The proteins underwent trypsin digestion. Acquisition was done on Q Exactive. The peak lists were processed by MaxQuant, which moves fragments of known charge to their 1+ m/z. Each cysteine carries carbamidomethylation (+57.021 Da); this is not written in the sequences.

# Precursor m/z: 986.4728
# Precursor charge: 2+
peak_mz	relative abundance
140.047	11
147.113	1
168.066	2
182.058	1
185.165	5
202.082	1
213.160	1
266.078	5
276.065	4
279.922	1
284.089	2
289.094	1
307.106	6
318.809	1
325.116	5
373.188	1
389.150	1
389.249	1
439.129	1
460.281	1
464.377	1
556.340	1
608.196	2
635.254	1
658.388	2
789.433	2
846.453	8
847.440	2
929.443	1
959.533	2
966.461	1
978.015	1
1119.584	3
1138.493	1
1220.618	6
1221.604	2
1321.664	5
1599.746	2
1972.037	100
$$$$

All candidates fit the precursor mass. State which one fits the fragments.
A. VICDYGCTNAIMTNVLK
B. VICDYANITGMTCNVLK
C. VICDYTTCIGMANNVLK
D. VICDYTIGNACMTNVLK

Result: C, VICDYTTCIGMANNVLK. The counts of b and y ions that match are 5 for A, 5 for B, 10 for C and 6 for D.

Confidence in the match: 0.99
Peak labels:
y1: 147.113
a2: 185.165
b2: 213.160
b3: 373.188
y6: 658.388
y7: 789.433
y8: 846.453
y9: 959.533
y11: 1220.618
y12: 1321.664
y14: 1599.746